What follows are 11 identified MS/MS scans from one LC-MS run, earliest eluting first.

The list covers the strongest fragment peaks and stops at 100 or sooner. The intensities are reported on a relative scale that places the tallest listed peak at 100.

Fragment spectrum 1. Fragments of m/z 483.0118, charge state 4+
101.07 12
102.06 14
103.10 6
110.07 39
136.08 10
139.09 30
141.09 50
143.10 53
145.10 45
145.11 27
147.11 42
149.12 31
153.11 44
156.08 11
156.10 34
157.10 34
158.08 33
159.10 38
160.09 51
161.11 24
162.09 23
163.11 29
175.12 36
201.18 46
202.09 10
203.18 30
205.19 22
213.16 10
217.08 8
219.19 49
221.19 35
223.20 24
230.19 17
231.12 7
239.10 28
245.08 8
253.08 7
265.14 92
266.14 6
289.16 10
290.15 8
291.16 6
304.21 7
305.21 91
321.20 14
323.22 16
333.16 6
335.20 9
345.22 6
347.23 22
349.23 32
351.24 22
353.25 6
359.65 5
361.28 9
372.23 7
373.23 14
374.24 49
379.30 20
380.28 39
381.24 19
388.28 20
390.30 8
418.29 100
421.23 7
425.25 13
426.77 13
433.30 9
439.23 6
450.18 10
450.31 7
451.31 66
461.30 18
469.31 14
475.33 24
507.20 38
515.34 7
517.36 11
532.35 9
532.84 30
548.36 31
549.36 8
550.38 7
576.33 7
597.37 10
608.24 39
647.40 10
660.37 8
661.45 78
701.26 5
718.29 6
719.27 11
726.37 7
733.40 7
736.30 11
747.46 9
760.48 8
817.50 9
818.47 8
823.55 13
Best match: [iTRAQ8plex]-IVK[iTRAQ8plex]DEQTGC[Carbamidomethyl]DR
P(correct): 99%
Annotated peaks: {"b1": 418.29, "y5": 608.24, "y4": 507.20, "y1": 175.12, "b4 2+": 532.84, "b3 2+": 475.33, "Imm-E": 102.06, "Imm-Q": 101.07, "b2": 517.36, "y6-NH3": 719.27, "y6": 736.30, "b5 2+": 597.37, "y3": 450.18, "a1": 390.30, "y2": 290.15, "y3-NH3 2+": 217.08, "y6-H2O": 718.29, "y6-H2O 2+": 359.65}

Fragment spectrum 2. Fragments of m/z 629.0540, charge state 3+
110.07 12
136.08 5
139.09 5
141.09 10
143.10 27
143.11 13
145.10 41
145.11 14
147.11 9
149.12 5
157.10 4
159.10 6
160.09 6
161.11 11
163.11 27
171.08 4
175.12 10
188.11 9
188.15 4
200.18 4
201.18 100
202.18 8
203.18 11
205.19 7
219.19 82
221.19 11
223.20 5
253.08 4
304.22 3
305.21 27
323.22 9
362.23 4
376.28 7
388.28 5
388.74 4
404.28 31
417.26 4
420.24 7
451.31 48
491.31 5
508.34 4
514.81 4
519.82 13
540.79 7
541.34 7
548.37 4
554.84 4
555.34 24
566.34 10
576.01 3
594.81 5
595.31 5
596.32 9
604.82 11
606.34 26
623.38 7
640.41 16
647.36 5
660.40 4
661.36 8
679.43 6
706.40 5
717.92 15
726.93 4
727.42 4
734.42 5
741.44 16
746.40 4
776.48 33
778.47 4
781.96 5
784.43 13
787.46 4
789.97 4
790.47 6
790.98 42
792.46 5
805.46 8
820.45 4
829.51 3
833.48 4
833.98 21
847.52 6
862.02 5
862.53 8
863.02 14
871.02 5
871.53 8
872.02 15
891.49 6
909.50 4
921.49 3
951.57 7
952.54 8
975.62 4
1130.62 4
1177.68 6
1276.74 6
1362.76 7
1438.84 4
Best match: [iTRAQ8plex]-VSDK[iTRAQ8plex]APLDK[iTRAQ8plex]
P(correct): 99%
Annotated peaks: {"y1": 451.31, "y4": 776.48, "b1": 404.28, "tag ion": 305.21, "b3": 606.34, "b5 2+": 555.34, "y6 2+": 640.41, "y8 2+": 741.44, "b8 2+": 717.92, "b4 2+": 519.82, "y2": 566.34, "precursor-NH3 3+": 623.38, "a1": 376.28, "y5": 847.52, "y3": 679.43, "int. SDK[iTRAQ8plex]A": 706.40, "b2": 491.31, "y4 2+": 388.74, "b7 2+": 660.40, "y5-H2O": 829.51}

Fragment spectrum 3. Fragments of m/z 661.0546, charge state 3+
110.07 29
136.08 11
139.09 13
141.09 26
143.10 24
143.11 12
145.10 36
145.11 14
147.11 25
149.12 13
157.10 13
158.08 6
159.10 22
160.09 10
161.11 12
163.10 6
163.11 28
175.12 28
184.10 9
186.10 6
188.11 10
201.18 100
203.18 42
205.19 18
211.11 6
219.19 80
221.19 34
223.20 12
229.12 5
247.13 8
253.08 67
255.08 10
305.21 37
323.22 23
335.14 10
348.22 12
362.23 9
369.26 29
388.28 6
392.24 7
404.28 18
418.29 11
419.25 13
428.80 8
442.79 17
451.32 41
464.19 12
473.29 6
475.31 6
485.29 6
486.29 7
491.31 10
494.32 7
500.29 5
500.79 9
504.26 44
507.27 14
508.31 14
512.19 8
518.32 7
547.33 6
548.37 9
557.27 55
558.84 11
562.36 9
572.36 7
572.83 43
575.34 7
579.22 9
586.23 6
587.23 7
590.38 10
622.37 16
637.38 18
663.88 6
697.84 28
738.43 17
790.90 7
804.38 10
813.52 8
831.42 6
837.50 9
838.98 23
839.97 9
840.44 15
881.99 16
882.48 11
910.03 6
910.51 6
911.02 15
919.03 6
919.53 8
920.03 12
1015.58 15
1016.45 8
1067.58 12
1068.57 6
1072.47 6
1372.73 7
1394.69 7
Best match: [iTRAQ8plex]-K[iTRAQ8plex]FMEVTGEK[iTRAQ8plex]
P(correct): 90%
Annotated peaks: {"b4 2+": 572.83, "y1": 451.32, "b1 2+": 369.26, "y3": 637.38, "y4": 738.43, "b2 2+": 442.79, "b5 2+": 622.37, "b3 2+": 508.31, "y5 2+": 419.25, "y5": 837.50, "y2-H2O": 562.36, "b6-H2O 2+": 663.88}

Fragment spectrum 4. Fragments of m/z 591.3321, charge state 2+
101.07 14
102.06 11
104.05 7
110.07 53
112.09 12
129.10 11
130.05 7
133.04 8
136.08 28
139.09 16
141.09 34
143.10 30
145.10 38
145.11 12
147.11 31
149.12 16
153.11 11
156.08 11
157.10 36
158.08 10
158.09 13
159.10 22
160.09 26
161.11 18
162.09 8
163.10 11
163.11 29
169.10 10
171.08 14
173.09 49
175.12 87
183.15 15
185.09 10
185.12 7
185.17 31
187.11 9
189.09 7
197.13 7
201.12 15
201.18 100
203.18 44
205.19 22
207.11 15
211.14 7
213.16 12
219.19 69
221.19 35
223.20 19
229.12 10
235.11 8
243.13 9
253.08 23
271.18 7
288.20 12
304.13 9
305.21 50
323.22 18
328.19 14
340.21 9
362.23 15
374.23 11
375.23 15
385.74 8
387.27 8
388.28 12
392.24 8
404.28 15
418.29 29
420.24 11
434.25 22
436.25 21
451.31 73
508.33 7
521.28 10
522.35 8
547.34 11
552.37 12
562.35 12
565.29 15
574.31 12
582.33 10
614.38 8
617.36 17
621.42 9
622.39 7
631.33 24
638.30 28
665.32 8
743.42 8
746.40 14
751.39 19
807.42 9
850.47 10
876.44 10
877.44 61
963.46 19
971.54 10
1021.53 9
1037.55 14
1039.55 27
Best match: [iTRAQ8plex]-MEIESLR
P(correct): 90%
Annotated peaks: {"y1": 175.12, "b1": 436.25, "y5": 617.36, "y3": 375.23, "y6": 746.40, "y1-NH3": 158.09, "Imm-R-NH3": 112.09, "y2": 288.20, "Imm-E": 102.06, "b5-H2O": 876.44, "b4": 807.42, "y2-NH3": 271.18, "Imm-M": 104.05}

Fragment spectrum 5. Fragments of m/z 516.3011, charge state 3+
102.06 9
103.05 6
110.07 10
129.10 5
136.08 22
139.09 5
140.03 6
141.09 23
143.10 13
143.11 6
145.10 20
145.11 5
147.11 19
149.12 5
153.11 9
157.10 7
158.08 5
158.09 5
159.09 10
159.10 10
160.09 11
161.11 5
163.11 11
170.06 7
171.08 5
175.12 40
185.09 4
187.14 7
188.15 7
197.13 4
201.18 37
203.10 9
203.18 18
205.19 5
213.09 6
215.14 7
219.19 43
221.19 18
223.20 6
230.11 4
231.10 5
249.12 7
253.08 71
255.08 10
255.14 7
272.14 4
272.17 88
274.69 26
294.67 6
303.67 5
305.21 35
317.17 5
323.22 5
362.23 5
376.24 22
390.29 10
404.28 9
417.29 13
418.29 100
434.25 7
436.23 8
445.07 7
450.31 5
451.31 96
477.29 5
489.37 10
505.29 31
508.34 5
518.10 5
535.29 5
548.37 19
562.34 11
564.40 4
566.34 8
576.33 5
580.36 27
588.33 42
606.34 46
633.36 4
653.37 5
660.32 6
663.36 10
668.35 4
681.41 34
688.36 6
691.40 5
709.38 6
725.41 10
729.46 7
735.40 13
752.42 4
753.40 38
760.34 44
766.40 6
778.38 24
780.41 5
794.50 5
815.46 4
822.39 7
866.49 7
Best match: [iTRAQ8plex]-AETFLTEK[iTRAQ8plex]
P(correct): 99%
Annotated peaks: {"y1": 451.31, "b3": 606.34, "b3-H2O": 588.33, "b4": 753.40, "y3": 681.41, "b2": 505.29, "y2": 580.36, "b1": 376.24, "b4-H2O": 735.40, "y2-H2O": 562.34, "a4": 725.41, "Imm-E": 102.06, "b5": 866.49, "y4": 794.50, "a2": 477.29}

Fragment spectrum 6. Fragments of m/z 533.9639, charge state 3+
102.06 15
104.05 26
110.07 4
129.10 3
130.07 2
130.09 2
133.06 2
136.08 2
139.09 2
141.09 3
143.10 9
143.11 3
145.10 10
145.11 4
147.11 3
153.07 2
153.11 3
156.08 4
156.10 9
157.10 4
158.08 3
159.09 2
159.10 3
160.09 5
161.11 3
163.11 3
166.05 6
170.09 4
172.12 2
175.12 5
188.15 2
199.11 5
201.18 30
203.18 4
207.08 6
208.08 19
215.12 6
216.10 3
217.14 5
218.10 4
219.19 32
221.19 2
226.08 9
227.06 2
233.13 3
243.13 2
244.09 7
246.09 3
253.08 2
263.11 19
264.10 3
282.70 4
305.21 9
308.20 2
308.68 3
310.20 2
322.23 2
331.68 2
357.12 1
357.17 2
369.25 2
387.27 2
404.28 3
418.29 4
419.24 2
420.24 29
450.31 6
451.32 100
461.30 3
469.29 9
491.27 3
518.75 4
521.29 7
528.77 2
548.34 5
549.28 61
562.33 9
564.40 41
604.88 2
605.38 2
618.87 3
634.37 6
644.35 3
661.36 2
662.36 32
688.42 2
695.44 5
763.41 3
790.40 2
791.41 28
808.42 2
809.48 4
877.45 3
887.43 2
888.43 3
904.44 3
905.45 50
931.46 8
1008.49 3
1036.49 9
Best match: [iTRAQ8plex]-DEIENMIK[iTRAQ8plex]
P(correct): 99%
Annotated peaks: {"y1": 451.32, "b2": 549.28, "b5": 905.45, "y2": 564.40, "b3": 662.36, "b1": 420.24, "b4": 791.41, "Imm-M": 104.05, "Imm-E": 102.06, "b6": 1036.49, "tag ion": 305.21, "int. EN-H2O": 226.08, "int. EN": 244.09, "a2": 521.29, "a3": 634.37, "y3": 695.44, "y4": 809.48, "int. NM-CO": 218.10, "y2 2+": 282.70, "a6": 1008.49, "int. EN-CO": 216.10, "a4": 763.41, "int. NM": 246.09, "b3-H2O": 644.35, "b5-NH3": 888.43, "a5": 877.45, "int. IEN": 357.17, "int. EI": 243.13, "b5-H2O": 887.43}

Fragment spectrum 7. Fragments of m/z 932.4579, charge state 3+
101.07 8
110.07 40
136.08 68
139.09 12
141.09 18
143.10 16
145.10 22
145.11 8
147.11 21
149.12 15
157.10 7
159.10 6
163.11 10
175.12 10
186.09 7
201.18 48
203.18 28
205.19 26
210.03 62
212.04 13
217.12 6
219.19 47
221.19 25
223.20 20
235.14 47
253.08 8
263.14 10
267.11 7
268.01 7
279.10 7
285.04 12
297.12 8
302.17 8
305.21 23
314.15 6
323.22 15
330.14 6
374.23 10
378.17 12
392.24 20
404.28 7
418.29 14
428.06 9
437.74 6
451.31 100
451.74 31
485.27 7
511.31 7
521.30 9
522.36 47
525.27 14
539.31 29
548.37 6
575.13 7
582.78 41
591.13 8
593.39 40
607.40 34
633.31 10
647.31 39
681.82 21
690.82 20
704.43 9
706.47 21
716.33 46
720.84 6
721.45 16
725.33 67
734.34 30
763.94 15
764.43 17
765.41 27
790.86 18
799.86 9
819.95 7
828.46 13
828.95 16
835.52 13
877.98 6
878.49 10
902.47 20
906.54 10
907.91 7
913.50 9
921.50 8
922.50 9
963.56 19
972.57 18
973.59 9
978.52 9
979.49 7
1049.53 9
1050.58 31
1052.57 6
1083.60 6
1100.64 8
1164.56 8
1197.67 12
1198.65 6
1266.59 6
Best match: [iTRAQ8plex]-SFPEHFDESSMFSGGQQAAK[iTRAQ8plex]
P(correct): 99%
Annotated peaks: {"y1": 451.31, "b10-H2O 2+": 725.33, "y2": 522.36, "b7 2+": 582.78, "y3": 593.39, "Imm-H": 110.07, "b8 2+": 647.31, "y8": 1050.58, "b5 2+": 451.74, "b10 2+": 734.34, "b2": 539.31, "b4": 765.41, "b9-H2O 2+": 681.82, "b5": 902.47, "b9 2+": 690.82, "b1": 392.24, "y7": 963.56, "b11-H2O 2+": 790.86, "y4": 721.45, "b6 2+": 525.27, "y9": 1197.67, "y6": 906.54, "b2-H2O": 521.30, "b11 2+": 799.86, "b6": 1049.53, "y4-NH3": 704.43, "b7": 1164.56, "Imm-Q": 101.07, "int. GQ": 186.09, "b13-H2O 2+": 907.91, "a2": 511.31, "int. EH": 267.11, "int. GQQ": 314.15, "int. SGGQ": 330.14}

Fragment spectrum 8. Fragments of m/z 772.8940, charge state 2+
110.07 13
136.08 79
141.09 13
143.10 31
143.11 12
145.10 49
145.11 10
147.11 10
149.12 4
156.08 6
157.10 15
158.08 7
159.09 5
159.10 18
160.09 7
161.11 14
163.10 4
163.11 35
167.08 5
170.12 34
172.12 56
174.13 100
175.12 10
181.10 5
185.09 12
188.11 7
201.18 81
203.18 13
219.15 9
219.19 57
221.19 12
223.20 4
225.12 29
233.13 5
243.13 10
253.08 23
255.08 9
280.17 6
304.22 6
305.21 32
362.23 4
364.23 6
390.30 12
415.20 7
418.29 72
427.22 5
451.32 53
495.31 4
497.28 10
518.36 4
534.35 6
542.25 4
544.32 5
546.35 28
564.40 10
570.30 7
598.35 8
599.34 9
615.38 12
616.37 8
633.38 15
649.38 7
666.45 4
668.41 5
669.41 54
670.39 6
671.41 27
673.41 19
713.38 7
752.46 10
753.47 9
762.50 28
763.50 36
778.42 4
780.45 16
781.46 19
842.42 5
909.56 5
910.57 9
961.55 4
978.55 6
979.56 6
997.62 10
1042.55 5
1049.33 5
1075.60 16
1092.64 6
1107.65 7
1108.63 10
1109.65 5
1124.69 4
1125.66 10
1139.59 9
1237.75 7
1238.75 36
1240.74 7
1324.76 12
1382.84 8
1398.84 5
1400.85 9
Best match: [Acetyl]-SLYPSLEDM[Oxidation]K[iTRAQ8plex]
P(correct): 90%
Annotated peaks: {"Imm-Y": 136.08, "y1": 451.32, "b2-H2O": 225.12, "y7-CH4SO": 1075.60, "b2": 243.13, "y7": 1139.59, "y2": 598.35, "y3-CH4SO": 649.38, "y7 2+": 570.30, "y3": 713.38, "y2-CH4SO": 534.35, "y4": 842.42, "y6": 1042.55}
Probably co-isolated: [iTRAQ8plex]-IQSFPTLK[iTRAQ8plex] (2+, m/z 771.48): b2 546.35, y2 564.40, b3 633.38, y4 762.50, b4 780.45, b6 978.55

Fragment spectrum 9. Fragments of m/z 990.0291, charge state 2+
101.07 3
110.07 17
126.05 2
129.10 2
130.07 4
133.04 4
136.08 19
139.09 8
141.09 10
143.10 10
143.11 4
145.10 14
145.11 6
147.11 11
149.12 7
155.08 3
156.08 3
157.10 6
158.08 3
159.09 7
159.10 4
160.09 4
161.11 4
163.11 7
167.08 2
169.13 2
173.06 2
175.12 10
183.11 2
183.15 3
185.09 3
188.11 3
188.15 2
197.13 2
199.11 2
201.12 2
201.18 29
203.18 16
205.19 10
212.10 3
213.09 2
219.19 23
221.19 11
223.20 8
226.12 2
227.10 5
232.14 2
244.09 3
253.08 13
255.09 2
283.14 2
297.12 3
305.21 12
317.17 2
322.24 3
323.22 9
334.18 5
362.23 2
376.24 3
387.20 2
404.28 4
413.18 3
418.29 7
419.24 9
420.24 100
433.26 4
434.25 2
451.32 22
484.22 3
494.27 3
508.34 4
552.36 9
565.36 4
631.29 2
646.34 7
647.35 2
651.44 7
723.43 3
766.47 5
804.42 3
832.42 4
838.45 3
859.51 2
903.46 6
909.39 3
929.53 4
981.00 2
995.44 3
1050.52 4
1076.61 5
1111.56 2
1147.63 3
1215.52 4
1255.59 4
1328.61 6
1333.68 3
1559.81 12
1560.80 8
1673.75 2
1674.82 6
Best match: [iTRAQ8plex]-DPEWAFYDVTK[iTRAQ8plex]
P(correct): 90%
Annotated peaks: {"b1": 420.24, "y1": 451.32, "Imm-Y": 136.08, "y10": 1559.81, "y2": 552.36, "Imm-W": 159.09, "b3": 646.34, "y3": 651.44, "b8": 1328.61, "b5": 903.46, "y4": 766.47, "y6": 1076.61, "b4": 832.42, "b6": 1050.52, "y5": 929.53, "int. PEW": 413.18, "y7": 1147.63, "a4": 804.42, "precursor-H2O 2+": 981.00, "int. PEWAF": 631.29}

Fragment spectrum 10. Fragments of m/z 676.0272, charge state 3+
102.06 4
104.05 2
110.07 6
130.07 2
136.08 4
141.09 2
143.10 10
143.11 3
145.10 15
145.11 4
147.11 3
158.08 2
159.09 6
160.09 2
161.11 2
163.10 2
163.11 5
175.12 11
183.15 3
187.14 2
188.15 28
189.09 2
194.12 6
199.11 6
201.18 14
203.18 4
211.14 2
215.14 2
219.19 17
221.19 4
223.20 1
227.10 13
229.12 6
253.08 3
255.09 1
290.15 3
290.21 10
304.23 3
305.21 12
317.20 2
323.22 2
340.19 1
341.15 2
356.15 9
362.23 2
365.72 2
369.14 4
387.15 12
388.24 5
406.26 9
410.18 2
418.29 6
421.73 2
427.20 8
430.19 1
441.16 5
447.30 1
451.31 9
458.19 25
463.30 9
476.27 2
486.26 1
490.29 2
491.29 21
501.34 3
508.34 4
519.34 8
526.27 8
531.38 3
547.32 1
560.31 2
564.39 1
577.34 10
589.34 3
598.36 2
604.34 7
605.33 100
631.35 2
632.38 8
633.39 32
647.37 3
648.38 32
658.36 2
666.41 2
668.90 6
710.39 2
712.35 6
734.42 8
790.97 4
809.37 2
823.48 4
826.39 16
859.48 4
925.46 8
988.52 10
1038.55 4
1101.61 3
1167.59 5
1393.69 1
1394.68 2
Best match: [iTRAQ8plex]-TINPEELVNWVHDR
P(correct): 99%
Annotated peaks: {"b3": 633.39, "y6": 826.39, "y1": 175.12, "b6": 988.52, "int. PEE": 356.15, "b1": 406.26, "y7": 925.46, "y3": 427.20, "b2": 519.34, "y4": 526.27, "y5": 712.35, "Imm-H": 110.07, "Imm-W": 159.09, "y9": 1167.59, "y8": 1038.55, "Imm-E": 102.06, "b5": 859.48, "b7": 1101.61, "y2": 290.15, "b2-H2O": 501.34, "y6-NH3": 809.37, "int. NPE": 341.15, "y3-NH3": 410.18, "y11 isotope": 1394.68, "y11": 1393.69}

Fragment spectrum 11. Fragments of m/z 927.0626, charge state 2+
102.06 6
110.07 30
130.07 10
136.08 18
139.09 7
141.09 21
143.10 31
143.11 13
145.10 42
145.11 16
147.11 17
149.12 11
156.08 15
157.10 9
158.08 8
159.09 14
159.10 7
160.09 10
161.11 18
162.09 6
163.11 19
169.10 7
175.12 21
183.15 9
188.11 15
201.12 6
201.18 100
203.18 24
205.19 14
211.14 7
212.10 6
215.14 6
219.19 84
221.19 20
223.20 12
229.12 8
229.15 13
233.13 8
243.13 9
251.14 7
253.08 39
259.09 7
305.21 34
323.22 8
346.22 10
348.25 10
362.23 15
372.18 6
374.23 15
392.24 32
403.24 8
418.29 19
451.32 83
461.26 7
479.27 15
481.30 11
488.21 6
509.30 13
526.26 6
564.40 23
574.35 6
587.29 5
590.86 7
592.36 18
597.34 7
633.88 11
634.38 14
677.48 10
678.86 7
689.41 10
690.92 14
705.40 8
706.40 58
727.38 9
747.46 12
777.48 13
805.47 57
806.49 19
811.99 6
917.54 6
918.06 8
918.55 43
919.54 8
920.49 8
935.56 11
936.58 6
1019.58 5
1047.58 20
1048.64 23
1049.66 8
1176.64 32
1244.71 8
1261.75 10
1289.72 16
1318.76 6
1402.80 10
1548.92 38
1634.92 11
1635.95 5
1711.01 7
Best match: [iTRAQ8plex]-SSLNVLEELLK[iTRAQ8plex]
P(correct): 99%
Annotated peaks: {"y1": 451.32, "b4": 706.40, "b5": 805.47, "b6": 918.55, "b8": 1176.64, "b1": 392.24, "y6": 1048.64, "y2": 564.40, "b7": 1047.58, "b3": 592.36, "b9": 1289.72, "b2": 479.27, "a5": 777.48, "y5": 935.56, "y3": 677.48, "y8": 1261.75, "b10": 1402.80, "precursor-H2O 2+": 918.06, "b2-H2O": 461.26, "b3-H2O": 574.35, "Imm-E": 102.06, "int. LEE": 372.18}

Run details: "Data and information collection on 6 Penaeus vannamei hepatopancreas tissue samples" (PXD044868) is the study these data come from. The analysed material came from Penaeus vannamei. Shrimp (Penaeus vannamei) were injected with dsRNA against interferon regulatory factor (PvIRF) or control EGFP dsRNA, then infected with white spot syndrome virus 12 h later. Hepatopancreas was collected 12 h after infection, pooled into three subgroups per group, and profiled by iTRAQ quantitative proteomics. The sample: material: hepatopancreas; treatment: white spot syndrome virus infection; time: 12 h post infection. Digestion was done with trypsin. Acquisition instrument: Q Exactive HF.